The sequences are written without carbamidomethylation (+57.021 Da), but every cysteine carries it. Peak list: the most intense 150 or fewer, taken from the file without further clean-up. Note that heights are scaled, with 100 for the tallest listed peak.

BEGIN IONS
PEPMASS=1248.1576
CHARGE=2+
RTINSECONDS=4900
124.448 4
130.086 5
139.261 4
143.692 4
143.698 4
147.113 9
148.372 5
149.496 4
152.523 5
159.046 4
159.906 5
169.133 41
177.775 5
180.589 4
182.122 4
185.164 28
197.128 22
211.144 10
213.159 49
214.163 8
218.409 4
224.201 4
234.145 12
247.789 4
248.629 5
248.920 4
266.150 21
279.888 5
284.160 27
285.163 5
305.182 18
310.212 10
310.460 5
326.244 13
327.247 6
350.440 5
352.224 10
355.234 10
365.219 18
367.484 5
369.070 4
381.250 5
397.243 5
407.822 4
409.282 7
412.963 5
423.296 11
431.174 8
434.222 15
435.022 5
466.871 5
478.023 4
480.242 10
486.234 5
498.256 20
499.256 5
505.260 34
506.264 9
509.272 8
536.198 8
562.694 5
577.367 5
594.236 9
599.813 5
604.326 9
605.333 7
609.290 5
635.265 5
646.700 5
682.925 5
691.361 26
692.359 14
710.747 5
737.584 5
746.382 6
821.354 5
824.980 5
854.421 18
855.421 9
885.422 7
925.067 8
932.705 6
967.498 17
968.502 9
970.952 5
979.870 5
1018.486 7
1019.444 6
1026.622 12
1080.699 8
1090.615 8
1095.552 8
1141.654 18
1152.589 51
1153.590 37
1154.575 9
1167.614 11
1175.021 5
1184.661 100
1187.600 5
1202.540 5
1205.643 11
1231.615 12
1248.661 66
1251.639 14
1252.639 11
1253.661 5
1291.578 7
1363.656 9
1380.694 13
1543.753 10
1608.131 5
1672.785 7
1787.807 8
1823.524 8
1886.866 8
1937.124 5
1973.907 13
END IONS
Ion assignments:
  147.113 y1 +K
  234.145 y2 +S
  305.182 y3 +A
  434.222 y4 +E
  505.260 y5 +A
  604.326 y6 +V
  691.361 y7 +S
  854.421 y8 +Y
  967.498 y9 +L
  1095.552 y10 +Q
  1152.589 y11 +G
  1251.639 y12 +V
  1380.694 y13 +Q[Deamidated]
  1543.753 y14 +Y
  1672.785 y15 +E
  1787.807 y16 +D
  1886.866 y17 +V
  1973.907 y18 +S
  213.159 b2 +VI
  326.244 b3 +L
  423.296 b4 +P
  130.086 y1-NH3
  1363.656 y13-NH3
  885.422 y16-H2O++
  185.164 a2
  266.150 int. PVS-H2O
  284.160 int. PVS
  310.212 int. LPV
  397.243 int. LPVS
  431.174 int. SVDE
  498.256 int. PVSVD
  214.163 b2 isotope
  285.163 int. PVS isotope
  327.247 b3 isotope
  499.256 int. PVSVD isotope
  506.264 y5 isotope
  692.359 y7 isotope
  855.421 y8 isotope
  968.502 y9 isotope
  1153.590 y11 isotope
  1252.639 y12 isotope
Top candidate: VILPVSVDEYQ[Deamidated]VGQLYSVAEASK
Confidence in the match: probable, 90%
Mods: deamidation on Q11
Precursor mass error: +6.6 ppm
Intensity explained: 47%
Species: Homo sapiens
Neutral mass: 2494.301 Da
Order taken from the database: V1-I2

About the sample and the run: Sample origin: Homo sapiens. The sample: clinical group: histologically normal; time: adult; material: spinal cord; extract: basic reversed-phase peptide fractionation; method: basic reversed-phase fractionation, LTQ Orbitrap Elite; fraction: 23. Digestion of the proteins employed trypsin. Fragment ions were generated by HCD.